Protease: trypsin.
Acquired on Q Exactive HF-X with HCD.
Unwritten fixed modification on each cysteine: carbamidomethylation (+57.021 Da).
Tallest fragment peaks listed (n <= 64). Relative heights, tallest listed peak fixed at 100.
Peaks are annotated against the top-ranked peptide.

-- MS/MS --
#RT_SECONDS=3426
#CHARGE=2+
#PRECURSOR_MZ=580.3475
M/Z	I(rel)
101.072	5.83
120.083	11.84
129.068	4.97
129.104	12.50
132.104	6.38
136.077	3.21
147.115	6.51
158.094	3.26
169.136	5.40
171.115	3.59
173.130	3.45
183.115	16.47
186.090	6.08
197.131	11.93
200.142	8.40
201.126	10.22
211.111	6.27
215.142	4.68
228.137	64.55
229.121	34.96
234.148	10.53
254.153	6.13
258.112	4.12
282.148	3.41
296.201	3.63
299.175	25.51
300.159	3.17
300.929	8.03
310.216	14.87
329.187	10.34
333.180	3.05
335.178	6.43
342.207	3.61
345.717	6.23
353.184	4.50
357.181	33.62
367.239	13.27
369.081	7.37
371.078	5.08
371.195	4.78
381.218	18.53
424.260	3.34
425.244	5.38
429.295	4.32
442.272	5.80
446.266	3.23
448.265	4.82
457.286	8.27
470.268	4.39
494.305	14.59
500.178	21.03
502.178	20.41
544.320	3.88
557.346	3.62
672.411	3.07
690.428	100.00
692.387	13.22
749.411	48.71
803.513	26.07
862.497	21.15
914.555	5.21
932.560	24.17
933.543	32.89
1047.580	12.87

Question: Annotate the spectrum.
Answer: y6 690.428, b3 228.137, int. VE 229.121, b4 357.181, y7 803.513, y8 932.560, y3 381.218, int. IPV 310.216, y4 494.305, y1-H2O 129.104, int. PV 197.131, imm(F) 120.083, y2 234.148, a4 329.187, int. VE-CO 201.126, a3 200.142, int. PVLF 457.286, y1 147.115, int. VE-H2O 211.111, y6^2+ 345.717, a2 101.072, a5 442.272, int. PV-CO 169.136, y8-H2O 914.555, b2 129.068, b5 470.268, int. PVLFS 544.320, int. VEI 342.207, int. AV 171.115, int. AVE-H2O 282.148, int. AVE 300.159, y6-H2O 672.411

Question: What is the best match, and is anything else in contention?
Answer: GAVEIPVLFSK - confident

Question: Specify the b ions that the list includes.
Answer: b2, b3, b4 and b5.